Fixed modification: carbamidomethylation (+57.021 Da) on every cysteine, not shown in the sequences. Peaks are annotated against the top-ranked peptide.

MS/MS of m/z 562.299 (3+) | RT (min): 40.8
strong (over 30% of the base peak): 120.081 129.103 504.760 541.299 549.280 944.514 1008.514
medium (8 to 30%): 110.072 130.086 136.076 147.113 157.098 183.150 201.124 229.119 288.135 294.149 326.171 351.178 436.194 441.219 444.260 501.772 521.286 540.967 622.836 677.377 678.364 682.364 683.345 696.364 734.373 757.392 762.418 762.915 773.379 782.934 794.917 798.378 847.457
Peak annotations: y1+ +K (147.11); y2+ +M(ox) (294.15); y3+ +F (441.22); y5+ +IE (683.35); y6+ +D (798.38); y8+ +PL (1008.51); y8++ (504.76); b5+ (436.19); b6+ +L (549.28); b7+ +K (677.38); b9++ +PL (444.26); b10++ +D (501.77); b12++ +IE (622.84); b13++ +F (696.36); y1-H2O+ (129.10); y1-NH3+ (130.09); y6-CH4SO+ (734.37); y7-CH4SO+ (847.46); y8-CH4SO+ (944.51); b8-NH3+ (757.39); a2+ (157.10); a6+ (521.29); parent-CH4SO+++ (540.97); int(LD-CO) (201.12); int(LD) (229.12); int(PLD) (326.17); imm(H) (110.07); imm(F) (120.08)
Candidate peptides:
1) PSGHGLKPLDIEFM(ox)K	high, 99%
Mods: oxidation on M14 | Matched intensity: 74% | Source protein: Septin-7 (SEPTIN7, Q16181) | Residues: 167-181 | Order not fixed by the main ion series: P1-G5, P8-L9, I11-E12

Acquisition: Taxonomy: Homo sapiens. Which fragmentation method? HCD.